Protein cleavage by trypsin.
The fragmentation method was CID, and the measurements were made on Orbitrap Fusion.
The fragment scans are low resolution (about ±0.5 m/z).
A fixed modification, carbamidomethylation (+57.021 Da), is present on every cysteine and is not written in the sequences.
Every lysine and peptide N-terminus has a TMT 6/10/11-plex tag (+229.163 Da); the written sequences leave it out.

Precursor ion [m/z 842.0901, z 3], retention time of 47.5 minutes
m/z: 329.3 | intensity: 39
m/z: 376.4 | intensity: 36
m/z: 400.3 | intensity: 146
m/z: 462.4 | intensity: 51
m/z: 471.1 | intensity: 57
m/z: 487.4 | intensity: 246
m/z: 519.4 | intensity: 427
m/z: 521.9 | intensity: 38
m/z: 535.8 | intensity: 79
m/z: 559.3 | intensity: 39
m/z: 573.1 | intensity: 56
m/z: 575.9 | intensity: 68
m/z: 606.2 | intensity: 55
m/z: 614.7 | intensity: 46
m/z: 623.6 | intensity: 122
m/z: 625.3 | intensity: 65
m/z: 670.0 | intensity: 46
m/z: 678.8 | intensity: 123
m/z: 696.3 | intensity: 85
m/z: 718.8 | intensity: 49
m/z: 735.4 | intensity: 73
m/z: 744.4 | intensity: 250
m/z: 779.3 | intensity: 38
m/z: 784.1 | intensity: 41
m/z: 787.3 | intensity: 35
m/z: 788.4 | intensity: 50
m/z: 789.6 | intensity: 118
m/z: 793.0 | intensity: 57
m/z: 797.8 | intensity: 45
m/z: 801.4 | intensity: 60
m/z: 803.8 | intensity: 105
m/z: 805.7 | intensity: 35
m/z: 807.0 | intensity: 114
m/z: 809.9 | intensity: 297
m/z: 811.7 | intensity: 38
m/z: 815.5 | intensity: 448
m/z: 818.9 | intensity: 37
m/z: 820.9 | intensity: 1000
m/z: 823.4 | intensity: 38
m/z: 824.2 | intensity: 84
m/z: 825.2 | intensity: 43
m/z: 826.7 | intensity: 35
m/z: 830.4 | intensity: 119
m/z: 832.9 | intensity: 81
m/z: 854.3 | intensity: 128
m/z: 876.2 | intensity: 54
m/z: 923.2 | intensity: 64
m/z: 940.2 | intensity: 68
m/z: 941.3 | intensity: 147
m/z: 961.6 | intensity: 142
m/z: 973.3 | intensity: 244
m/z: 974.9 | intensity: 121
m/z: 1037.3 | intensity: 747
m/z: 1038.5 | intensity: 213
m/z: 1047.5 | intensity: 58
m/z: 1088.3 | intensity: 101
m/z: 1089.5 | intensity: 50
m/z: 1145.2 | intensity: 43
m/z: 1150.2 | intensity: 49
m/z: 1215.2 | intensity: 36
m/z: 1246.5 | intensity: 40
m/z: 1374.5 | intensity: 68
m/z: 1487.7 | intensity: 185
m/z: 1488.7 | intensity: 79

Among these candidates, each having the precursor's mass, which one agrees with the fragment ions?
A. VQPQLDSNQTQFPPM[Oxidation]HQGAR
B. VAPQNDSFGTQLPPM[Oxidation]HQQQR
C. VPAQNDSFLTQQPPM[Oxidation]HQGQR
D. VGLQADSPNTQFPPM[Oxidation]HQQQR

VAPQNDSFGTQLPPM[Oxidation]HQQQR, option B. Matched ions (b and y): 2 for A, 20 for B, 6 for C and 9 for D.

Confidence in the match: 0.99
Peak labels:
y8	1037.3
y8^2+	519.4
b12^2+	744.4
b12	1487.7
b7	941.3
b2	400.3
b6	854.3
b11-H2O^2+	678.8
b10^2+	623.6
b16-NH3^2+ or b16-H2O^2+	974.9
b8	1088.3
y5	696.3
b14-H2O^2+ or b14-NH3^2+	832.9
b12 iso1	1488.7
b12-H2O^2+	735.4
y9^2+	575.9
b11	1374.5
y7	940.2
b4	625.3
b17^2+	1047.5
b8 iso1	1089.5
y12^2+	718.8
b10-H2O^2+	614.7
b10	1246.5
b1	329.3
y4	559.3